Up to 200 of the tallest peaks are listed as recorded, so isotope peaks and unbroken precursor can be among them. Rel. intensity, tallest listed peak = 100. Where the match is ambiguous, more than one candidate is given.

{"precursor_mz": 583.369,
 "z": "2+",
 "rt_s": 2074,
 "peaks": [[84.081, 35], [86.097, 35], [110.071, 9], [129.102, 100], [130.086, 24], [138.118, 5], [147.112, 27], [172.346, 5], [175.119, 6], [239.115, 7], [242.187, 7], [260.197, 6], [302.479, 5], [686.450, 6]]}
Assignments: 84.081 (Imm-K-NH3) | 86.097 (Imm-L/I) | 110.071 (Imm-H) | 129.102 (y1-H2O+) | 130.086 (y1-NH3+) | 147.112 (y1+) | 239.115 (internal TH) | 242.187 (b2+) | 260.197 (y2+) | 686.450 (y6+)
Proposed sequence: LKTHIAEILK
Reliability: fairly confident
Chemical formula: C54H96N14O14 | Calculated monoisotopic mass: 1164.7230 Da | Matched intensity: 92% | Backbone bonds with an ion: 4 of 9 | Observed mass: 1164.723 Da | Order taken from the database: L1-K2, T3-H4, I5-I8

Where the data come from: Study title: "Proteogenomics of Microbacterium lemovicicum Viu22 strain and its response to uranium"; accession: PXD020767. The origin of the sample is Microbacterium sp. LEw-1055. Conditions of this sample: strain: Viu22. Peptides were generated by digestion with trypsin. Recorded on Q Exactive HF.